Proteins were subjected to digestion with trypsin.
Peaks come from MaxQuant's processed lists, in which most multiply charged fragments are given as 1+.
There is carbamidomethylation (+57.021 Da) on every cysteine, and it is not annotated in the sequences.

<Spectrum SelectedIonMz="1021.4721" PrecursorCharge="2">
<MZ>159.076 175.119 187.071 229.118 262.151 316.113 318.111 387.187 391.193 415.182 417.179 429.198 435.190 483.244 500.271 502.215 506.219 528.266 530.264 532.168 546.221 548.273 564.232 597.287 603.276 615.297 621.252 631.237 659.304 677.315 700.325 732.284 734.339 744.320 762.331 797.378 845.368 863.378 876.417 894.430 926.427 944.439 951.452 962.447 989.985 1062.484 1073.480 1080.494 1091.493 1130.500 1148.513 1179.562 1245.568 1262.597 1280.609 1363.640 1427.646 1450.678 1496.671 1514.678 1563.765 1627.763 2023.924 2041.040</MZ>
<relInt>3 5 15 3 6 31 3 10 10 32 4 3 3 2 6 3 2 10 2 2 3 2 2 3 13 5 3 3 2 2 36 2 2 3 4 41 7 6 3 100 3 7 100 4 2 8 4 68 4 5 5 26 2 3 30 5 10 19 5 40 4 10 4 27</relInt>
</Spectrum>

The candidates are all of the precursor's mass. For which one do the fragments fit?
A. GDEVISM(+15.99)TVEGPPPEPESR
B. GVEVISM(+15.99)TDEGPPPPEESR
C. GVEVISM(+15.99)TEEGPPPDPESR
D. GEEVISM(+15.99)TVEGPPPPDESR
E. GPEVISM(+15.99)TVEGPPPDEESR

Candidate D, GEEVISM(+15.99)TVEGPPPPDESR.

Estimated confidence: 0.99
Peak identities: y(1) = 175.119, y(2) = 262.151, y(3) = 391.193, y(4) = 506.219, y(5) = 603.276, y(6) = 700.325, y(7) = 797.378, y(8) = 894.430, y(9) = 951.452, y(10) = 1080.494, y(11) = 1179.562, y(12) = 1280.609, y(13) = 1427.646, y(14) = 1514.678, y(15) = 1627.763, b(2) = 187.071, b(3) = 316.113, b(4) = 415.182, b(5) = 528.266, b(6) = 615.297, b(7) = 762.331, b(8) = 863.378, b(9) = 962.447, b(10) = 1091.493, b(11) = 1148.513, b(12) = 1245.568, y(8)-H2O = 876.417, y(10)-H2O = 1062.484, y(12)-H2O = 1262.597, y(13)-CH4SO = 1363.640, y(14)-CH4SO = 1450.678, y(14)-H2O = 1496.671, y(15)-CH4SO = 1563.765, b(6)-H2O = 597.287, b(7)-H2O = 744.320, b(8)-H2O = 845.368, b(9)-H2O = 944.439, b(10)-H2O = 1073.480, b(11)-H2O = 1130.500, a(2) = 159.076, a(4) = 387.187, a(5) = 500.271, a(7) = 734.339, internal EV = 229.118, internal SM(+15.99)TV = 435.190